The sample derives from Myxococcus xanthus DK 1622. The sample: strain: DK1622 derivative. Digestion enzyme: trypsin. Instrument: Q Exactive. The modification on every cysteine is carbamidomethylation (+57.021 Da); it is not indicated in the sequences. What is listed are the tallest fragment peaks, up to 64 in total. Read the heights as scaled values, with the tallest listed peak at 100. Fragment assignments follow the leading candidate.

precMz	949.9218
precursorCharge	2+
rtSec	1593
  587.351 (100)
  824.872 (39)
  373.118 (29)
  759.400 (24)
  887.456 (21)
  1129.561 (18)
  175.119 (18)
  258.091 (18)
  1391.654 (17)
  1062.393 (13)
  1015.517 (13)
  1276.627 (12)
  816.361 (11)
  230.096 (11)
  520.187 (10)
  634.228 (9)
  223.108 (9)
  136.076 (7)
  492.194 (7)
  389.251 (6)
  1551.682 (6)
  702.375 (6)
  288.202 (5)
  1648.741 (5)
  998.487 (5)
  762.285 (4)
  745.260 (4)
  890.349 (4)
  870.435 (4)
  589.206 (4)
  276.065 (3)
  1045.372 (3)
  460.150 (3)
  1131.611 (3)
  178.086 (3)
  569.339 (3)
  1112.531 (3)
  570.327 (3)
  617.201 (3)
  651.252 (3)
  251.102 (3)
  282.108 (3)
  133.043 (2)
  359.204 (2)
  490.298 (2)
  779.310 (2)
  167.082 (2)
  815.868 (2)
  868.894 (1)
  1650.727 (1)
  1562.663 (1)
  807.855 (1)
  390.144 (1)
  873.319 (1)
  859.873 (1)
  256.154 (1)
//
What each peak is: 175.12 (y1 +R), 288.20 (y2 +I), 389.25 (y3 +T), 490.30 (y4 +T), 587.35 (y5 +P), 702.38 (y6 +D), 759.40 (y7 +G), 887.46 (y8 +Q), 1015.52 (y9 +Q), 1129.56 (y10 +N), 1276.63 (y11 +F), 1391.65 (y12 +D), 1551.68 (y13 +C), 1648.74 (y14 +P), 824.87 (y14++), 251.10 (b2 +YS), 569.34 (y5-H2O), 570.33 (y5-NH3), 870.44 (y8-NH3), 998.49 (y9-NH3), 1112.53 (y10-NH3), 815.87 (y14-H2O++), 816.36 (y14-NH3++), 859.87 (y15-NH3++), 223.11 (a2), 230.10 (int(PC-CO)), 258.09 (int(PC)), 276.07 (int(CD)), 373.12 (int(PCD)), 460.15 (int(SPCD)), 520.19 (int(PCDF)), 634.23 (int(PCDFN)), 762.29 (int(PCDFNQ)), 133.04 (immonium C(cam)), 136.08 (immonium Y)
Best candidate: YSPCDFNQQGDPTTIR (confidence 99%)
PTMs: only the fixed ones
Calculated monoisotopic mass: 1897.8265 Da
Precursor error: +1.4 ppm
Share of listed intensity explained: 87%
Backbone bonds with an ion: 14 of 15
Species: Myxococcus xanthus
Measured neutral mass: 1897.829 Da
Order not fixed by the main ion series: Y1-S2